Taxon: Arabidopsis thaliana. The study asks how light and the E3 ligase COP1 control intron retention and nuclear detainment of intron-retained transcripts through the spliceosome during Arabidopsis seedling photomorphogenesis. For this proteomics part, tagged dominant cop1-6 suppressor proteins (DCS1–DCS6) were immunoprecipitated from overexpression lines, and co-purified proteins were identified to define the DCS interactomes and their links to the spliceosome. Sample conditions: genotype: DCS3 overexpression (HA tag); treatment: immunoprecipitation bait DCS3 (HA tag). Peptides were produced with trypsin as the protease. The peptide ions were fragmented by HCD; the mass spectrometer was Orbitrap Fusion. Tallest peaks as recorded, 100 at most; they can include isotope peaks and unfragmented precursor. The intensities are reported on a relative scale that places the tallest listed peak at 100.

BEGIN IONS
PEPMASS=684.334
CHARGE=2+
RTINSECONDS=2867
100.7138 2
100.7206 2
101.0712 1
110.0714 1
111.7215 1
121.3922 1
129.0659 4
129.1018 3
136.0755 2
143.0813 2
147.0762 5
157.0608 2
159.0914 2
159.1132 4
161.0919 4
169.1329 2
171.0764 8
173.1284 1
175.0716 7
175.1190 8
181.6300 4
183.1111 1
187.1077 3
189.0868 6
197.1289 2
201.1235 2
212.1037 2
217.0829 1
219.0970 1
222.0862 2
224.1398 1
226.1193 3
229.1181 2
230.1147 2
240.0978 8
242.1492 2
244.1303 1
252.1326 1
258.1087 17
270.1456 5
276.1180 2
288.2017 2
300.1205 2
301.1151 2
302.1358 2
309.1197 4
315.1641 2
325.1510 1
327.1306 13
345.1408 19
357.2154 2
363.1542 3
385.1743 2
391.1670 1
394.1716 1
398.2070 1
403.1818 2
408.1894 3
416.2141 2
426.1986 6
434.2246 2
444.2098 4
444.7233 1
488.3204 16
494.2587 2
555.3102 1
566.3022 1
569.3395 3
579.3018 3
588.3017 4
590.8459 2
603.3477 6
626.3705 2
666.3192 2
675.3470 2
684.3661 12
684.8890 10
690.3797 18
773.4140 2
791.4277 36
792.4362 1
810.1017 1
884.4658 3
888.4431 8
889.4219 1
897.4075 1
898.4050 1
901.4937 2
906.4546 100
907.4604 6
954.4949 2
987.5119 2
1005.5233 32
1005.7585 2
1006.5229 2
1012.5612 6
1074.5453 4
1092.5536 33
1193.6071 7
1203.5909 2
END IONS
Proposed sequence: SSTSVDTSDSLLR (confident)
Modifications: none; Molecular formula: C54H94N16O25; Calculated mass: 1366.6576 Da; Intensity explained: 70%; Cleavages seen: 10 of 12
What each peak is: y8 906.4546 | y7 791.4277 | y10 1092.5536 | y9 1005.5233 | b4-H2O 345.1408 | y6 690.3797 | b3-H2O 258.1087 | y4 488.3204 | internal ST-H2O 171.0764 | y1 175.1190 | y8-H2O 888.4431 | b2 175.0716 | y11 1193.6071 | y5 603.3477 | internal ST 189.0868 | y8 M+1 907.4604 | a2 147.0762 | b5-H2O 444.2098 | y11-H2O 2+ 588.3017 | internal ST-CO 161.0919 | internal SV-CO 159.1132 | y10-H2O 1074.5453 | b4 363.1542 | internal SV 187.1077 | internal SVD 302.1358 | internal TSVD 403.1818 | y2 288.2017 | b2-H2O 157.0608 | y7-H2O 773.4140 | y9-H2O 987.5119 | b3 276.1180 | y9-H2O 2+ 494.2587 | internal SL 201.1235 | y9 M+1 1006.5229 | y8-NH3 889.4219 | y8-H2O 2+ 444.7233 | y7 M+1 792.4362 | internal SL-CO 173.1284 | internal SL-H2O 183.1111 | internal DT 217.0829